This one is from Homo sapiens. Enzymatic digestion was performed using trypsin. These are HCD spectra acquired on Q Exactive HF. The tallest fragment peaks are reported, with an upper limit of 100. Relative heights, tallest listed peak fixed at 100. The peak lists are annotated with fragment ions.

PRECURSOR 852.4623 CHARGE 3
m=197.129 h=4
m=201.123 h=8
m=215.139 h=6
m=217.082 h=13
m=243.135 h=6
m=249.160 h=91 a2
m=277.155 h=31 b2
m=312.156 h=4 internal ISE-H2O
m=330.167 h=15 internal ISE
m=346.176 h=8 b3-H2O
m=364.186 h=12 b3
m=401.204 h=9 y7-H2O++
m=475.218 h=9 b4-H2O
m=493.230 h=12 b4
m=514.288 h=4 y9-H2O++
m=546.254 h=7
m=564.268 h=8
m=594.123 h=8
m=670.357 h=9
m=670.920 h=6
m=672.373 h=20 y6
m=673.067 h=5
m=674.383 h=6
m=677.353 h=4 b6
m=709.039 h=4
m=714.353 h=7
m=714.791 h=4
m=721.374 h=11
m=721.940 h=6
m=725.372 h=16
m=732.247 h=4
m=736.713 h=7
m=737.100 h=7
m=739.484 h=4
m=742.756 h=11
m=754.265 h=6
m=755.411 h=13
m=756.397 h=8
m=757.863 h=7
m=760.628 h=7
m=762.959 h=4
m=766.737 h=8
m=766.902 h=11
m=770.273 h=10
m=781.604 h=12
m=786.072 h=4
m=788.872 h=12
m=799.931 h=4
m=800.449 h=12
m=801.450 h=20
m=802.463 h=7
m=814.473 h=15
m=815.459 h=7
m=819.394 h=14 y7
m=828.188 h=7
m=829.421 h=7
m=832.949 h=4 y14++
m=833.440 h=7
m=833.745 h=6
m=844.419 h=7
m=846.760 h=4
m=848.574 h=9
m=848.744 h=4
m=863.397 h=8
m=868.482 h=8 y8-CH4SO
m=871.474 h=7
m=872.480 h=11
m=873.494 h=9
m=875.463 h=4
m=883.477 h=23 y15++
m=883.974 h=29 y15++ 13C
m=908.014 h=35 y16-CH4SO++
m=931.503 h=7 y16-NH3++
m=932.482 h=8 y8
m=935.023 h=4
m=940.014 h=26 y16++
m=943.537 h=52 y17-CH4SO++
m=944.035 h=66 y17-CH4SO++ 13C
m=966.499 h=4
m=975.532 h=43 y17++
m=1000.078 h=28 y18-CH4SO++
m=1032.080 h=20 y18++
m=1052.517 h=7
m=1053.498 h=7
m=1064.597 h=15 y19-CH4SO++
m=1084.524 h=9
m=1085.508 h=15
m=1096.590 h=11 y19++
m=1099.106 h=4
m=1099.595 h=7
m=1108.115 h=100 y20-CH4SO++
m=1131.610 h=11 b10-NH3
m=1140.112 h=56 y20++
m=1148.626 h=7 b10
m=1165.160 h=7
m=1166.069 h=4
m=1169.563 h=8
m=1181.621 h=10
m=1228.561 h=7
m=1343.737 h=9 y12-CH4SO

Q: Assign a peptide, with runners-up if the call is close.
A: YISELAITTRPHQIIM[Oxidation]PSAIER
Estimated confidence: very strong, 99%

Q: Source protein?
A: Ubiquitin carboxyl-terminal hydrolase 9X (USP9X, Q93008), residues 1968 to 1989.

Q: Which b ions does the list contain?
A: b2, b3, b4, b6 and b10.

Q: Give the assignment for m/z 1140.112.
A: The identity of the m/z 1140.112 peak is y20++: the last 20 residues (SELAITTRPHQIIMPSAIER), charge 2+.

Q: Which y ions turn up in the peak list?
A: y6, y7, y8, y14, y15, y16, y17, y18, y19 and y20.